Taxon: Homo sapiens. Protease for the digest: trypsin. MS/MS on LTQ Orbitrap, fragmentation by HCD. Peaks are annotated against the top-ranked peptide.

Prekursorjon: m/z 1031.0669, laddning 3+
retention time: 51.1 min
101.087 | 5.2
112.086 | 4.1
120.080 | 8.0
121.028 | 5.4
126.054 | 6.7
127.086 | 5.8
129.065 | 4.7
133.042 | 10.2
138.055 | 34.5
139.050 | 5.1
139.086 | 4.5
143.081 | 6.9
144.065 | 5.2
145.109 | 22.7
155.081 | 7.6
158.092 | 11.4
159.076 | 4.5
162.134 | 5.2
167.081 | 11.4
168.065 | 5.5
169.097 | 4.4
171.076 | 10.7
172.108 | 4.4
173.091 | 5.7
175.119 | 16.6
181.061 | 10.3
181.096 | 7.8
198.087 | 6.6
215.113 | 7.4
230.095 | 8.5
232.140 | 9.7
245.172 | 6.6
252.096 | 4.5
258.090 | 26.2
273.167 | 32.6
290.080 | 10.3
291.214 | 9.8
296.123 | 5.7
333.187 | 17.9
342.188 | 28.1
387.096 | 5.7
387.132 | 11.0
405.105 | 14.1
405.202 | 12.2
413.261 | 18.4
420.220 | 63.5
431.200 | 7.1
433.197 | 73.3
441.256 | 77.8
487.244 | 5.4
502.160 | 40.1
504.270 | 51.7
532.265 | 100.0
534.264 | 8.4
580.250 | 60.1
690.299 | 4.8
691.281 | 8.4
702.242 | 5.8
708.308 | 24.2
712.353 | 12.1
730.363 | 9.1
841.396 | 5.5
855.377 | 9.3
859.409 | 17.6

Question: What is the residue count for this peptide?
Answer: The peptide has 25 residues.

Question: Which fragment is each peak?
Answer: 175.12 is y1 | 232.14 is y2 | 333.19 is y3 | 420.22 is y4 | 580.25 is y5 | 708.31 is y6 | 855.38 is y7 | 273.17 is b1 | 433.20 is b2 | 532.27 is b3 | 730.36 is b5 | 859.41 is b6 | 158.09 is y1-NH3 | 215.11 is y2-NH3 | 690.30 is y6-H2O | 691.28 is y6-NH3 | 712.35 is b5-H2O | 841.40 is b6-H2O | 245.17 is a1 | 405.20 is a2 | 504.27 is a3 | 159.08 is internal TG | 230.10 is internal PC(+57.02)-CO | 258.09 is internal PC(+57.02) | 290.08 is internal C(+57.02)E | 387.10 is internal C(+57.02)ED-H2O | 387.13 is internal EPC(+57.02) | 405.11 is internal C(+57.02)ED | 502.16 is internal PC(+57.02)ED | 702.24 is internal PC(+57.02)EDAE | 112.09 is immonium R-NH3 | 120.08 is immonium F | 133.04 is immonium C(cam) | 145.11 is intact tag

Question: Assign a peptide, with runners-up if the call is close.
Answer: (+144.10)-QC(+57.02)VPTEPC(+57.02)EDAEDDC(+57.02)GNDFQC(+57.02)STGR, probability 99%

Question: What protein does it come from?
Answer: Complement component C9 (C9, P02748), residues 87 to 111.

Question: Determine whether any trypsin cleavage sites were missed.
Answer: No, none.